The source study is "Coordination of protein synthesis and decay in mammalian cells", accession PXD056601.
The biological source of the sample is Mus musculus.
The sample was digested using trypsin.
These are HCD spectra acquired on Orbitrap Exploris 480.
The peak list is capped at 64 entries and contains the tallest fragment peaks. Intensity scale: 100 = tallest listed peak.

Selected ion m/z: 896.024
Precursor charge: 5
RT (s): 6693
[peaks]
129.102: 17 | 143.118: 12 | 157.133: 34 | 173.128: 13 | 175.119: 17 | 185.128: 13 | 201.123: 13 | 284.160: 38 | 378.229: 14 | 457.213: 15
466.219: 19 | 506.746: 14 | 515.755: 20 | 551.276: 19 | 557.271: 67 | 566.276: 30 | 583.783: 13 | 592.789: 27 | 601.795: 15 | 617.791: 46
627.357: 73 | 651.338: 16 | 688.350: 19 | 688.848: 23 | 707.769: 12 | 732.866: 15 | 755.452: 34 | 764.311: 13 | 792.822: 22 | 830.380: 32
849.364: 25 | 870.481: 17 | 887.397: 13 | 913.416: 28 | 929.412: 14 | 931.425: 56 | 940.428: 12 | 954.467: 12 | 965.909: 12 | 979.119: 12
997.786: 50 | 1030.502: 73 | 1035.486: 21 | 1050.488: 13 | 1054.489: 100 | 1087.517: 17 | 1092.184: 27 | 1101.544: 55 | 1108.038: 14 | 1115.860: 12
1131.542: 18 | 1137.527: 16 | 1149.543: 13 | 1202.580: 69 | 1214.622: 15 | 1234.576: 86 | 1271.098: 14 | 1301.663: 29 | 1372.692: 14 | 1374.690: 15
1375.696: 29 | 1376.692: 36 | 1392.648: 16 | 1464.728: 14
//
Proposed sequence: ALC[+57.0215]DRDVTVTAIGIGDMFHETHESENLYSIAC[+57.0215]DKPQQVR
Posterior probability: 99%
Alternative assignments: none close
Share of listed intensity explained: 69% | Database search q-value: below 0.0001 | Organism: Mus musculus | Neutral mass: 4475.084 Da | Residues whose order the peaks leave open: A1-L2, C3-V7, G15-D16, M17-F18, H19-T21, H22-E23, S24-L27, P35-V38
Peak annotations: 1054.489: y27+++, 1030.502: b9+, 627.357: y5+, 1202.580: b11+, 557.271: b10-H2O++, 931.425: b8+, 1101.544: y9+, 997.786: y25+++, 755.452: y6+, 157.133: a2+, 830.380: b7+, 566.276: b10++, 1301.663: y11+, 913.416: b8-H2O+, 592.789: b11-H2O++, 1092.184: y28+++, 1035.486: y26+++, 515.755: b9++, 551.276: y9++, 466.219: b8++, 1131.542: b10+, 1087.517: y18++, 175.119: y1+, 870.481: y7+, 651.338: y11++, 457.213: b8-H2O++, 601.795: b11++, 732.866: y12++, 1214.622: y10+, 1464.728: y12+, 378.229: y6++, 1271.098: y21++, 1372.692: b13+, 506.746: b9-H2O++, 185.128: b2+, 201.123: internal VT, 173.128: internal VT-CO, 1149.543: b31+++, 954.467: y16++, 940.428: y23+++, 1115.860: y29+++